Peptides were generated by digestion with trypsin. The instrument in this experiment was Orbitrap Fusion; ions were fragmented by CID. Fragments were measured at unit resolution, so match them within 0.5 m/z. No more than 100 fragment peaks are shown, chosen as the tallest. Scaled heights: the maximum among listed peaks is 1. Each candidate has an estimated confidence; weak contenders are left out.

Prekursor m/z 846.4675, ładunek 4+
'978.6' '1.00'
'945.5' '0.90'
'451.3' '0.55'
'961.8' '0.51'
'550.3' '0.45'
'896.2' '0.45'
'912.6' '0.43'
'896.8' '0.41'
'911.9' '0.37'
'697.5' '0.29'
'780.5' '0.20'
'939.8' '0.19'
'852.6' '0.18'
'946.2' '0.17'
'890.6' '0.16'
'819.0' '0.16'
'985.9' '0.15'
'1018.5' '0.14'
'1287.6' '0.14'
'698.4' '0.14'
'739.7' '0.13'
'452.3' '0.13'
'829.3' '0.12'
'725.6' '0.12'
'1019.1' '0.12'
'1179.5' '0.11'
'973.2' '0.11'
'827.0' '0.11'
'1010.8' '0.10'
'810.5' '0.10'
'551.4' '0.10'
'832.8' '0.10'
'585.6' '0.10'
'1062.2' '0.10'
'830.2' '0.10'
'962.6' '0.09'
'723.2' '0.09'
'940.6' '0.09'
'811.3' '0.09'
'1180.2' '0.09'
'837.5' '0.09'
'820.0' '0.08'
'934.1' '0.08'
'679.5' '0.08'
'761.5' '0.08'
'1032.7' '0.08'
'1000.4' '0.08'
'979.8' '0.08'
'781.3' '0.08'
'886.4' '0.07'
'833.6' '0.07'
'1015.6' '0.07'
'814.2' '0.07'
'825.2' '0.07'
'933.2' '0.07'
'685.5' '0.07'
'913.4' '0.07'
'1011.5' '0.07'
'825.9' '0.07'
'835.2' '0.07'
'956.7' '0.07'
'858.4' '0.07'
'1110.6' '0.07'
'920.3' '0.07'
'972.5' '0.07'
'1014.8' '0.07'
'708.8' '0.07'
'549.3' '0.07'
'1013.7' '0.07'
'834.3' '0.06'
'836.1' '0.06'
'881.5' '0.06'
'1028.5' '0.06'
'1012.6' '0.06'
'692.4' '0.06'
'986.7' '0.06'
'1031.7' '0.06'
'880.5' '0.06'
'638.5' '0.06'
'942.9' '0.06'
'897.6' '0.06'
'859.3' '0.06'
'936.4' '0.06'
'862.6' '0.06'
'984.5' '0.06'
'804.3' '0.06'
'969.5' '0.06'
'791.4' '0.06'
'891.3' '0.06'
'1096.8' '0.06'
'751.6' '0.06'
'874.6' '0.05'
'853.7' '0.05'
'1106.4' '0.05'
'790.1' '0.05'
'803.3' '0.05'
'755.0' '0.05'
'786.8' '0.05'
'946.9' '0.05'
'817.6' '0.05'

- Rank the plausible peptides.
  [TMTpro]-SVPNTPLRPNQQSVVNSSFSELFVK[TMTpro]
Confidence: very high, 99%

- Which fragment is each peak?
  y1 at 451.3 | b15²⁺ at 961.8 | y2 at 550.3 | b14²⁺ at 911.9 | y3 at 697.5 | y5 at 939.8 | b12²⁺ at 819.0 | b16²⁺ at 1018.5 | b21²⁺ at 1287.6 | y3 M+1 at 698.4 | y1 M+1 at 452.3 | b19²⁺ at 1179.5 | y4 at 810.5 | y2 M+1 at 551.4 | b8²⁺ at 585.6 | b17²⁺ at 1062.2 | y5 M+1 at 940.6 | y3-H2O at 679.5 | b7 at 1013.7 | b5 at 803.3